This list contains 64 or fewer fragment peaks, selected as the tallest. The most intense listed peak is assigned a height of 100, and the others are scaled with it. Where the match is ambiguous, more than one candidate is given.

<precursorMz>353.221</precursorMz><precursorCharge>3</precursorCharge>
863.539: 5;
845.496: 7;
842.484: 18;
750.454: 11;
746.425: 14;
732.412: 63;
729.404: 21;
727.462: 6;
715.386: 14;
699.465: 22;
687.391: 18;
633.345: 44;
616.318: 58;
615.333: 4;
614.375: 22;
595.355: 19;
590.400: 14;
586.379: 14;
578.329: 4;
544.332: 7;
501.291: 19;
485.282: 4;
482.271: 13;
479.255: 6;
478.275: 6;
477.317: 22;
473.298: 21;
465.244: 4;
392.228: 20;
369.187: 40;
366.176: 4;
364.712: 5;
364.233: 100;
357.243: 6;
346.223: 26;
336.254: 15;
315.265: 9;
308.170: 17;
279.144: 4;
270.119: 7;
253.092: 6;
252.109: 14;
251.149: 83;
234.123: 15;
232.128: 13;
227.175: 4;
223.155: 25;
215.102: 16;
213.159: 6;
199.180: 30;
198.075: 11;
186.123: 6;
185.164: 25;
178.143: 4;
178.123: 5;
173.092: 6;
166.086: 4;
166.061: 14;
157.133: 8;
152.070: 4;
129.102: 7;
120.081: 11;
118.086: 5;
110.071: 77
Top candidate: VLLHLLHNV [99%]
PTMs: none
Backbone bonds with an ion: 7 of 8
Protein match: ATP-dependent RNA helicase DDX54 (DDX54, Q8TDD1)
Residues the ladder does not order: V1-L2
Fragment annotation: [(118.086, "y1"), (232.128, "y2"), (369.187, "y3"), (482.271, "y4"), (595.355, "y5"), (732.412, "y6"), (845.496, "y7"), (213.159, "b2"), (215.102, "y2-NH3"), (465.244, "y4-NH3"), (578.329, "y5-NH3"), (715.386, "y6-NH3"), (185.164, "a2"), (364.233, "int(LLH)"), (477.317, "int(LLHL)"), (478.275, "int(LLHN)"), (501.291, "int(HLLH)"), (110.071, "imm H")]

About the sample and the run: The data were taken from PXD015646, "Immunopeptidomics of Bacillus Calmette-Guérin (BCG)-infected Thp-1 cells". Experimental condition: organism: Homo sapiens infected with Mycobacterium bovis BCG; strain: THP-1; material: macrophage-like cells (PMA-differentiated); treatment: infection with BCG-GFP; extract: HLA class I-bound peptides (W6/32 immunoprecipitation); fraction: pooled even HPLC fractions. Enzyme: none (no digestion step). The peptides were measured on Orbitrap Fusion Lumos.